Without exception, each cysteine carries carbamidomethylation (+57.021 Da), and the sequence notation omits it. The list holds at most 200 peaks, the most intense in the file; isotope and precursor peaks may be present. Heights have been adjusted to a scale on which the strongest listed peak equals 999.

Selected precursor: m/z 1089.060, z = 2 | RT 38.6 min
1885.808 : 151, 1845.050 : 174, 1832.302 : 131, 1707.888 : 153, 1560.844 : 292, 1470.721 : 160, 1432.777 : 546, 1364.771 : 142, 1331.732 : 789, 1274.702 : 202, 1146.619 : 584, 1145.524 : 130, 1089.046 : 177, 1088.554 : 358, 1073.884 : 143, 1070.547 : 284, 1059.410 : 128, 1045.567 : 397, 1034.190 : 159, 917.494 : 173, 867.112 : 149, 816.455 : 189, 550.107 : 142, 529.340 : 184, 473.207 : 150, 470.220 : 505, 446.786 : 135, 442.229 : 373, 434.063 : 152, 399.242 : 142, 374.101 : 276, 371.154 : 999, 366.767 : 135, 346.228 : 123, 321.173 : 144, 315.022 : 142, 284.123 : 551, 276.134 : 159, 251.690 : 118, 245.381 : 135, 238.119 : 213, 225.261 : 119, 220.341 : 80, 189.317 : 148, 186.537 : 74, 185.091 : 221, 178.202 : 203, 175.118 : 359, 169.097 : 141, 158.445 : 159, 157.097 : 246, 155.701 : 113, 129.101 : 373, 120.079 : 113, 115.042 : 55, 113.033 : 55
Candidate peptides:
* SPADVFQTGKTGATTGELLQR	secure, 99%
Mods: none; Matched intensity: 59%; Observed mass: 2176.105 Da; Order taken from the database: S1-P2, A3-D4, G12-A13, T15-E17, L18-Q20
Ion assignments: 120.079 [imm F], 157.097 [a2], 169.097 [int. PA], 175.118 [y1], 185.091 [b2], 238.119 [b3-H2O], 276.134 [int. FQ], 284.123 [int. PAD], 371.154 [b4], 399.242 [y3-NH3], 442.229 [a5], 470.220 [b5], 529.340 [y4], 816.455 [y7], 917.494 [y8], 1045.567 [y10], 1146.619 [y11], 1274.702 [y12], 1331.732 [y13], 1432.777 [y14], 1560.844 [y15], 1707.888 [y16]

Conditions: The sample: run type: standard. For these spectra the fragmentation method was HCD. Source: synthetic peptides.